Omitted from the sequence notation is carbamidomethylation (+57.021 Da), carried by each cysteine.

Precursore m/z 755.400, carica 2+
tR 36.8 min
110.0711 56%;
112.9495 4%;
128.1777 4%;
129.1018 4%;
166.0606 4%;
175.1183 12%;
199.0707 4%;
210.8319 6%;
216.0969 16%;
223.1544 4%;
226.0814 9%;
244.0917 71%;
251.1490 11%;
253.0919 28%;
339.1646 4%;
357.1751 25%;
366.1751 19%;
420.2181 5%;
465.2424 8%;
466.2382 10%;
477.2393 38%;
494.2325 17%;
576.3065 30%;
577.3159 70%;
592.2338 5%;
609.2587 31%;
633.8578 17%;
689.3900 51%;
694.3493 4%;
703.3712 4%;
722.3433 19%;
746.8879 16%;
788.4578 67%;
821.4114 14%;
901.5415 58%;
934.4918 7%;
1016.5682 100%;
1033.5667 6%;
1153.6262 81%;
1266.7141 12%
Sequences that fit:
1) NEIHDIVLVGGSTR, 0.99
Monoisotopic mass: 1508.7947 Da; Share of listed intensity explained: 97%; Cleavages seen: 10 of 13; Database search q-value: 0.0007; Precursor neutral mass: 1508.785 Da; Residues whose order the peaks leave open: N1-E2, G11-T13
Fragment annotation:
| m/z | ion |
|---|---|
| 110.0711 | imm. H |
| 175.1183 | y1 |
| 216.0969 | a2 |
| 223.1544 | IH-CO internal |
| 226.0814 | b2-H2O |
| 244.0917 | b2 |
| 251.1490 | IH internal |
| 253.0919 | HD internal |
| 339.1646 | b3-H2O |
| 357.1751 | b3 |
| 366.1751 | IHD internal |
| 420.2181 | y4 |
| 465.2424 | HDIV internal |
| 466.2382 | a4 |
| 477.2393 | y5 |
| 494.2325 | b4 |
| 576.3065 | y6 |
| 577.3159 | y11++ |
| 592.2338 | b5-NH3 |
| 609.2587 | b5 |
| 633.8578 | y12++ |
| 689.3900 | y7 |
| 694.3493 | a6 |
| 722.3433 | b6 |
| 746.8879 | p-NH3++ |
| 788.4578 | y8 |
| 821.4114 | b7 |
| 901.5415 | y9 |
| 934.4918 | b8 |
| 1016.5682 | y10 |
| 1033.5667 | b9 |
| 1153.6262 | y11 |
| 1266.7141 | y12 |

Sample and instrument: Species: Actinia fragacea. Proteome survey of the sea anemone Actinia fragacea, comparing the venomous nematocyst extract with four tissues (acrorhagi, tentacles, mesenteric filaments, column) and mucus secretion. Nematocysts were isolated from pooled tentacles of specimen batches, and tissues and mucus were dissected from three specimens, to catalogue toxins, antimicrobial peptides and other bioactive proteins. The sample: extract: SDT buffer protein extract, trypsin digest. The protease here was trypsin. Fragment spectra were generated by HCD and measured on Q Exactive HF.